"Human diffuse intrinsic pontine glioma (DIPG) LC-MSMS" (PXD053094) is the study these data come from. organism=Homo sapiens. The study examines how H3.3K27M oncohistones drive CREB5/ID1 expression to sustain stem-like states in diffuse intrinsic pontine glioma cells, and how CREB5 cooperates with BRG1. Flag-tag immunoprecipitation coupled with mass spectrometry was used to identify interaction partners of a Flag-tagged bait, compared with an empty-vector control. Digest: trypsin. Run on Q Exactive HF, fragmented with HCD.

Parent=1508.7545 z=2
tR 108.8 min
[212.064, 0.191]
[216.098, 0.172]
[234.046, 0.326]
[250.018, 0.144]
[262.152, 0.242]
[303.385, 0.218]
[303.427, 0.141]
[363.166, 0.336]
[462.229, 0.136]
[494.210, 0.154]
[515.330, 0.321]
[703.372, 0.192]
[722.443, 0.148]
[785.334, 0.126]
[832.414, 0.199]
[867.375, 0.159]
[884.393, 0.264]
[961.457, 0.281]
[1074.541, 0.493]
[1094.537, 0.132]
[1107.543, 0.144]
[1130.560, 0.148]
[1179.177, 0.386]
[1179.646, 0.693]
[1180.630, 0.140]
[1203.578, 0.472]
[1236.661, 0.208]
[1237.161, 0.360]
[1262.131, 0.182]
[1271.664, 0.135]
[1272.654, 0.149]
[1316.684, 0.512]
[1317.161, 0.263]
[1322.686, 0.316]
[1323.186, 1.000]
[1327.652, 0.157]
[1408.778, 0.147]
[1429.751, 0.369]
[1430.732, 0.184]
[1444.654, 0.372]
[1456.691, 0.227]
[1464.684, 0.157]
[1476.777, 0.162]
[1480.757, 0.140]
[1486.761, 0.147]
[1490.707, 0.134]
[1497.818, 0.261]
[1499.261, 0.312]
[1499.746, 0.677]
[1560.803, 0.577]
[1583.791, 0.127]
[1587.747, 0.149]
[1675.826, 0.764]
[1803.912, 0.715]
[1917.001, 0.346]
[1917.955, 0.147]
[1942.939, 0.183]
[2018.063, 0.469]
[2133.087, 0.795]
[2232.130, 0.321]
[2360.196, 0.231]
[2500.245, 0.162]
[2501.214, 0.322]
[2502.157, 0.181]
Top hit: TNFMYQVDTLKDMLLELEEQLAESR
Chance of being right: 90%
Alternative assignments: n/a
Mods: none
Theoretical neutral mass: 3015.4569 Da
Explained intensity: 54%
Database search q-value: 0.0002
From protein: Leucine-rich repeat flightless-interacting protein 1 (LRRFIP1, Q32MZ4)
Position in protein: 186-210
Precursor neutral mass: 3015.494 Da
Stretches of unproven order: T1-N2, Q20-L21, A22-E23, S24-R25
Fragment annotation: 216.098 b2, 262.152 y2, 363.166 b3, 462.229 y4, 494.210 b4, 703.372 y6, 785.334 b6, 832.414 y7, 867.375 b7-NH3, 884.393 b7, 961.457 y8, 1074.541 y9, 1203.578 y10, 1262.131 y21²⁺, 1316.684 y11, 1327.652 y22²⁺, 1429.751 y12, 1456.691 b12, 1499.746 parent-H2O²⁺, 1560.803 y13, 1587.747 b13, 1675.826 y14, 1803.912 y15, 1917.001 y16, 1942.939 b16, 2018.063 y17, 2133.087 y18, 2232.130 y19, 2360.196 y20